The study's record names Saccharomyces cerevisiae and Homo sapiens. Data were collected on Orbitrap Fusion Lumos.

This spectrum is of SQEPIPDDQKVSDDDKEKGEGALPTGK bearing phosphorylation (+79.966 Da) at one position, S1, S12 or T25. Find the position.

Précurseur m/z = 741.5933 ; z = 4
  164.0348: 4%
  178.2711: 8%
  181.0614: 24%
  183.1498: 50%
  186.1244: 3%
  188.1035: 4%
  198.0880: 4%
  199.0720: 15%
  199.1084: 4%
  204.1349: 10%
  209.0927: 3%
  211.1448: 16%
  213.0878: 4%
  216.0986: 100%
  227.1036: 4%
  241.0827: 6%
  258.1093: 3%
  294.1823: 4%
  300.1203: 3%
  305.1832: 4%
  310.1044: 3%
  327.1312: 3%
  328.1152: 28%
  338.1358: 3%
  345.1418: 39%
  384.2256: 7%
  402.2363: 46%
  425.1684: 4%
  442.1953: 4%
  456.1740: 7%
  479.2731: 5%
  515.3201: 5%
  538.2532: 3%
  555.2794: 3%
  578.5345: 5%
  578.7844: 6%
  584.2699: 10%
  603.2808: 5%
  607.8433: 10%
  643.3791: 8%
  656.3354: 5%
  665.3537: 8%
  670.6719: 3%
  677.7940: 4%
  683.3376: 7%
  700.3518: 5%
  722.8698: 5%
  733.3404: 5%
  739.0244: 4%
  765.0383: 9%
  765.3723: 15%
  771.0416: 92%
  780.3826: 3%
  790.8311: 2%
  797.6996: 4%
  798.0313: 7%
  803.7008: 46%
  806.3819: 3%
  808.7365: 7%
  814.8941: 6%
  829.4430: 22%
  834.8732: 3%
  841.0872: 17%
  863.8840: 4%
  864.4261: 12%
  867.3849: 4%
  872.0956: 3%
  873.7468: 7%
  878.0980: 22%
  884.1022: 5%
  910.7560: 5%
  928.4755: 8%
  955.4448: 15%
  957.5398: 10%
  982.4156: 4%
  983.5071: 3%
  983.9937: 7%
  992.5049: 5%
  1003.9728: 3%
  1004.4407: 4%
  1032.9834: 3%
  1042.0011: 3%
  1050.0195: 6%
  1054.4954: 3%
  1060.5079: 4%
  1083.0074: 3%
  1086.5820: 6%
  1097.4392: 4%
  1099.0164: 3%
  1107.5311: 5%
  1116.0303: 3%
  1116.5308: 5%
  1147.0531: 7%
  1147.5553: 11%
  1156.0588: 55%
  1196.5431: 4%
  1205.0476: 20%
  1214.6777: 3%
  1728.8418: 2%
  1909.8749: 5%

b2+ at 216.0986, b3+ at 345.1418 and y22+++ at 803.7008: consistent with S12, not with S1. It is S12, and not T25, that fits y4+ at 402.2363, y9+ at 829.4430 and y10+ at 957.5398. The site is S12: SQEPIPDDQKVS(+79.97)DDDKEKGEGALPTGK.

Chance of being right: 0.99
Peak labels: 183.1498 is int. PI-CO, 186.1244 is y2-H2O+, 188.1035 is a2+, 198.0880 is b2-H2O+, 199.0720 is b2-NH3+, 199.1084 is int. PT, 204.1349 is y2+, 209.0927 is int. EP-H2O, 211.1448 is int. PI, 213.0878 is int. PD, 216.0986 is b2+, 227.1036 is int. EP, 258.1093 is int. QE, 305.1832 is y3+, 327.1312 is b3-H2O+, 328.1152 is b3-NH3+, 345.1418 is b3+, 384.2256 is y4-H2O+, 402.2363 is y4+, 425.1684 is b4-NH3+, 442.1953 is b4+, 456.1740 is int. PDDQ, 479.2731 is y10++, 515.3201 is y5+, 538.2532 is b5-NH3+, 555.2794 is b5+, 584.2699 is int. PDDQK, 607.8433 is y12++, 643.3791 is y7+, 665.3537 is y13++, 683.3376 is int. PDDQKV, 722.8698 is y14++, 780.3826 is y15++, 803.7008 is y22+++, 814.8941 is y16-H3PO4++, 829.4430 is y9+, 863.8840 is y16++, 864.4261 is y17-H3PO4++, 873.7468 is y24+++, 928.4755 is y18-H3PO4++, 957.5398 is y10+, 992.5049 is y19-H3PO4++, 1032.9834 is y19-NH3++, 1050.0195 is y20-H3PO4++, 1086.5820 is y11+, 1099.0164 is y20++, 1107.5311 is y21-H3PO4++, 1156.0588 is y22-H3PO4++, 1196.5431 is y22-NH3++, 1205.0476 is y22++, 1214.6777 is y12+